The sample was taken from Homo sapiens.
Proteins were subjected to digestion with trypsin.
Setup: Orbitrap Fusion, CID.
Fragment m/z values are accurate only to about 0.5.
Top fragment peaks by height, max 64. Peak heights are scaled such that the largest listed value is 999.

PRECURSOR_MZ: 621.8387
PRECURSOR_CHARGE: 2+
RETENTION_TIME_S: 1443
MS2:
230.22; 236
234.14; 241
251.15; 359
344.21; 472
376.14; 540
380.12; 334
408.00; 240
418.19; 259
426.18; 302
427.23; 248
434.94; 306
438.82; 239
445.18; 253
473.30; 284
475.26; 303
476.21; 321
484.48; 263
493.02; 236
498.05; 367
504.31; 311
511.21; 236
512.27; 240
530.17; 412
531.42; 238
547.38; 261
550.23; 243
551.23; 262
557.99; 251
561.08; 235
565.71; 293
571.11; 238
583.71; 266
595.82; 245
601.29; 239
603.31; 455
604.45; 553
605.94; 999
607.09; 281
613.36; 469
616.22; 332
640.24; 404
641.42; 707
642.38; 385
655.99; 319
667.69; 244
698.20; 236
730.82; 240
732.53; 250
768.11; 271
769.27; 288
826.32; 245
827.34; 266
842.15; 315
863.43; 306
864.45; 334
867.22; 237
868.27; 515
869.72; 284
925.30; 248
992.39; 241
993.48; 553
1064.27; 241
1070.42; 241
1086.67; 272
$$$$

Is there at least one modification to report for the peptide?
Yes, it has a TMT 6/10/11-plex tag on K9.

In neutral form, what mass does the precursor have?
In daltons, 1241.663, from (m/z − 1.00728) × 2.

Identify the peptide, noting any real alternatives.
#1 LHEMEGAVK(+229.16) (99%)

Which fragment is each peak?
b2	251.15
y1	376.14
b3	380.12
y2	475.26
b4	511.21
y4	603.31
b5	640.24
y6	863.43
b8	867.22
y7	992.39

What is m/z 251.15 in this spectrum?
m/z 251.15 is due to b2, that is, the first 2 residues (LH), charge 1+.

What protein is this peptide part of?
Myosin-11 (MYH11, P35749), residues 1801 to 1809.

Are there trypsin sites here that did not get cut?
Missed sites: 0.